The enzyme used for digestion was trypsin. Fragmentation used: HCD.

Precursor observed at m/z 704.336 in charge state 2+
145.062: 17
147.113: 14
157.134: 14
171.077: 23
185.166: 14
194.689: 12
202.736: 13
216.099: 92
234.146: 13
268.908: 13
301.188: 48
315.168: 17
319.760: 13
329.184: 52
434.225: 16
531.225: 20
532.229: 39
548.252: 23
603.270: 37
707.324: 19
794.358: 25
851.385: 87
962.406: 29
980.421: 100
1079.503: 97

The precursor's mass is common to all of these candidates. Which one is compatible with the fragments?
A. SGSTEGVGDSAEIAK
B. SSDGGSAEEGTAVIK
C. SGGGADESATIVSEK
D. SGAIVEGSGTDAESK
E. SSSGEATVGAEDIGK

Choice D (SGAIVEGSGTDAESK). Ion matches (b and y): 2 for A, 1 for B, 2 for C, 11 for D and 1 for E.

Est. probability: 0.99
Fragment assignments: [(145.06, "b2"), (147.11, "y1"), (216.10, "b3"), (234.15, "y2"), (301.19, "a4"), (329.18, "b4"), (434.23, "y4"), (532.23, "y5-NH3"), (707.32, "y7"), (794.36, "y8"), (851.39, "y9"), (962.41, "y10-H2O"), (980.42, "y10"), (1079.50, "y11")]